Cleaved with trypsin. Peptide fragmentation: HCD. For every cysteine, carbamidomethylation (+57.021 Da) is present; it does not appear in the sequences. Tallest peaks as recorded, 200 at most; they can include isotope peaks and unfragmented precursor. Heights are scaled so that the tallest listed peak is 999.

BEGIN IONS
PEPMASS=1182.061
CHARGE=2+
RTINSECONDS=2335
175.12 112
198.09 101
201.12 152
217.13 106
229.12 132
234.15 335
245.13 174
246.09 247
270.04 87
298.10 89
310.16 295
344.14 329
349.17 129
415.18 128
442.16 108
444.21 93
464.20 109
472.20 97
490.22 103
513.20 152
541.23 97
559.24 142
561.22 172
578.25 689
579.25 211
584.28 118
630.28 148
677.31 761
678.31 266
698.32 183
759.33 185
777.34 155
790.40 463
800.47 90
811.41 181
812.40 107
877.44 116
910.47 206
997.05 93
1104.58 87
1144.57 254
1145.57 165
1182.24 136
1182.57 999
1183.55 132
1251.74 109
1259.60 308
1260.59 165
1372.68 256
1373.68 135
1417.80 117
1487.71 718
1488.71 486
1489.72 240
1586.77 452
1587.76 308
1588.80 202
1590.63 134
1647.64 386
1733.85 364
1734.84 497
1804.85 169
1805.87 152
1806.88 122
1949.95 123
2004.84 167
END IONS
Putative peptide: VEDAGSAFVDLDK[+226.0776]IVNDDSK (good, 90%)
Modified residues: biotinylation on K13 | Molecular formula: C101H159N25O38S | Calculated mass: 2362.0999 Da | Intensity explained: 61% | Cleavages seen: 17 of 19 | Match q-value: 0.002
Fragment ions: 234.15 [y2] | 349.17 [y3] | 464.20 [y4] | 578.25 [y5] | 677.31 [y6] | 790.40 [y7] | 1144.57 [y8] | 1259.60 [y9] | 1372.68 [y10] | 1487.71 [y11] | 1586.77 [y12] | 1733.85 [y13] | 1804.85 [y14] | 229.12 [b2] | 344.14 [b3] | 415.18 [b4] | 472.20 [b5] | 559.24 [b6] | 630.28 [b7] | 777.34 [b8] | 561.22 [y5-NH3] | 541.23 [b6-H2O] | 759.33 [b8-H2O] | 201.12 [a2] | 444.21 [a5] | 698.32 [internal-DLDK[+226.0776]] | 579.25 [y5 13C] | 678.31 [y6 13C] | 1145.57 [y8 13C] | 1260.59 [y9 13C] | 1373.68 [y10 13C] | 1488.71 [y11 13C] | 1489.72 [y11 13C2] | 1587.76 [y12 13C]